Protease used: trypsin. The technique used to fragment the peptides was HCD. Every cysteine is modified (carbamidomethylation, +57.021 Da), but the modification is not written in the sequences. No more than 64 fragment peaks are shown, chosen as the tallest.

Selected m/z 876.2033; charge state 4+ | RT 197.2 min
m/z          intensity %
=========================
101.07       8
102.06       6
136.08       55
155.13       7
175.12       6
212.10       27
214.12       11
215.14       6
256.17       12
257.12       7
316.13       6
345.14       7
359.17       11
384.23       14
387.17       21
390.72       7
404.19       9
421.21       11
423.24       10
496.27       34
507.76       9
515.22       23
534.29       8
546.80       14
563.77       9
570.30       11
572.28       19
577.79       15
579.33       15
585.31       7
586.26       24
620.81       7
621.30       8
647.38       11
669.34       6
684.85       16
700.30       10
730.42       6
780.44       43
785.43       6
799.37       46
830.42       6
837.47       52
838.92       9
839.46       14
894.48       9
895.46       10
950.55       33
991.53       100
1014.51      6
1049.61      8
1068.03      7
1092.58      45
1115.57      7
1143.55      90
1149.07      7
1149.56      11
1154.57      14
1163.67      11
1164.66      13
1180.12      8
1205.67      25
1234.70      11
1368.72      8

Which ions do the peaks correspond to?
y1 +R at 175.12; y3 +FT at 423.24; y4 +F at 570.30; y6 +PI at 780.44; y6^2 at 390.72; y7 +N at 894.48; y8 +P at 991.53; y8^2 at 496.27; y9 +T at 1092.58; y9^2 at 546.80; y10 +I at 1205.67; y11 +Y at 1368.72; y20^2 at 1180.12; b2 +VN at 214.12; b5 +SQR at 585.31; b9 at 1014.51; b9^2 at 507.76; b10 +E at 1143.55; b10^2 at 572.28; b11^2 +P at 620.81; b12^2 +P at 669.34; b15^2 +PEL at 838.92; b16^2 +L at 895.46; b20^2 at 1149.07; b10-NH3^2 at 563.77; internal-PN at 212.10; internal-LT at 215.14; internal-TEN at 345.14; internal-PFN at 359.17; internal-EPPP at 421.21; internal-PPPEL at 534.29; internal-PPPELL at 647.38; imm(Q) at 101.07; imm(E) at 102.06; imm(Y) at 136.08; b11^2 iso1 at 621.30; b20^2 iso1 at 1149.56

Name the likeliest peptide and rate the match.
VNSQRPFNAEPPPELLTENYITPNPIFFTR (very high, 99%)

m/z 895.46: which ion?
The ion observed at m/z 895.46 is b16^2. It represents the first 16 residues (VNSQRPFNAEPPPELL), charge 2+.

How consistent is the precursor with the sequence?
The theoretical m/z is 876.2005, which gives an error of +3.2 ppm.

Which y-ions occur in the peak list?
y1, y3, y4, y6, y7, y8, y9, y10, y11 and y20.

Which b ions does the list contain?
b2, b5, b9, b10, b11, b12, b15, b16 and b20.